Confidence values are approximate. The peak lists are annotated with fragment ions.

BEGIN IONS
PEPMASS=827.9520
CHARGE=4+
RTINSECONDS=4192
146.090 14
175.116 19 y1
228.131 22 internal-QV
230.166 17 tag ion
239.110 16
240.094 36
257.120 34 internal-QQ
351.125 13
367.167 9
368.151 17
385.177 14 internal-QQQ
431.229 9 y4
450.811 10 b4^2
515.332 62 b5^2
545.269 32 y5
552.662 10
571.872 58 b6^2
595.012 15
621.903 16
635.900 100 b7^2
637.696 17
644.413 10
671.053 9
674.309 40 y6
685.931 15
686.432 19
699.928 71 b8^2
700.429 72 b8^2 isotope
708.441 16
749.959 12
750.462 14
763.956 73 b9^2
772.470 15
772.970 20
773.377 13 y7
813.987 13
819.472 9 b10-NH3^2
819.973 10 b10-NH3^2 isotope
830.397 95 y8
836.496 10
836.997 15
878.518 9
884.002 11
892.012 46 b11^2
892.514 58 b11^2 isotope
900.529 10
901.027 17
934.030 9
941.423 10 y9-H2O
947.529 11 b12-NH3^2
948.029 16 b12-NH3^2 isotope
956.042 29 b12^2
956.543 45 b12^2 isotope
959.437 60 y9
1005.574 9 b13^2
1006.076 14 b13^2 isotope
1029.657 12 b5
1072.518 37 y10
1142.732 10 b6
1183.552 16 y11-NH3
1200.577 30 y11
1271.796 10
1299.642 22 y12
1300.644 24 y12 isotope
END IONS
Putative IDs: {"[+229.1629]-VTK[+229.1629]LELQQQQQQVVQLEGVENANAR": "99%"}
Chemical formula: C136[13C]8H244N40[15N]2O46
Theoretical neutral mass: 3307.8254 Da
Precursor error: -14.0 ppm
Explained intensity: 75%
Cleavages seen: 18 of 24
Protein's organism: Mus musculus
Measured neutral mass: 3307.779 Da
Stretches of unproven order: V1-L4, A22-A24

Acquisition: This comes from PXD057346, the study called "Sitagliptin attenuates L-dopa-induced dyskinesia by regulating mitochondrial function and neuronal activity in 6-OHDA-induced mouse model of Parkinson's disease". The sample comes from Mus musculus. Sample conditions: run type: fraction series; material: striatum; mixed conditions: vehicle + L-dopa and sitagliptin + L-dopa; fraction: fraction 05. Cleaved with trypsin. Spectra were acquired by HCD fragmentation; the instrument was Orbitrap Exploris 240.